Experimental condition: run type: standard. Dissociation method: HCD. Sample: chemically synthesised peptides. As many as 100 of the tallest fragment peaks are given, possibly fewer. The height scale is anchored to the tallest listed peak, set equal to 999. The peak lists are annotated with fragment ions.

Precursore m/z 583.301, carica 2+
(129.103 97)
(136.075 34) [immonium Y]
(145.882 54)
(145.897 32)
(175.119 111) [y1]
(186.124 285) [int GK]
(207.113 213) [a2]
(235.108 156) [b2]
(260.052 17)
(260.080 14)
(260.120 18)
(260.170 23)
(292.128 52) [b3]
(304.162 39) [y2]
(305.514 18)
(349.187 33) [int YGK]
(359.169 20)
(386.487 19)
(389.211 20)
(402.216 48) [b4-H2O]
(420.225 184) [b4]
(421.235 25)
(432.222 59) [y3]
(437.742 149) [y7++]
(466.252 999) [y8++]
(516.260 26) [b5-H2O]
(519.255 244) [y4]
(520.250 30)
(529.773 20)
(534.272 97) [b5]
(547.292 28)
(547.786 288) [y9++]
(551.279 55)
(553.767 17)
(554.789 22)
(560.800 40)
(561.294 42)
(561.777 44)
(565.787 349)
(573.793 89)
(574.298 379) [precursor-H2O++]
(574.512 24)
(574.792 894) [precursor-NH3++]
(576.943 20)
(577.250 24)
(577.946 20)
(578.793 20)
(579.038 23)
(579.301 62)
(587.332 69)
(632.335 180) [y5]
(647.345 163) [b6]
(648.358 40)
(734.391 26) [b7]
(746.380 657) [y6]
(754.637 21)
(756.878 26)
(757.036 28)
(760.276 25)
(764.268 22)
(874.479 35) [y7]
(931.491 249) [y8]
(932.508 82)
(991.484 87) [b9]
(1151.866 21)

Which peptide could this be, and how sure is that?
AYGKNLSQER
Certainty: 99%

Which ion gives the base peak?
The ion y8++ accounts for m/z 466.252: the last 8 residues (GKNLSQER), charge 2+.

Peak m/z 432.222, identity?
m/z 432.222 is due to y3, that is, the last 3 residues (QER), charge 1+.

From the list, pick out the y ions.
y1, y2, y3, y4, y5, y6, y7, y8 and y9.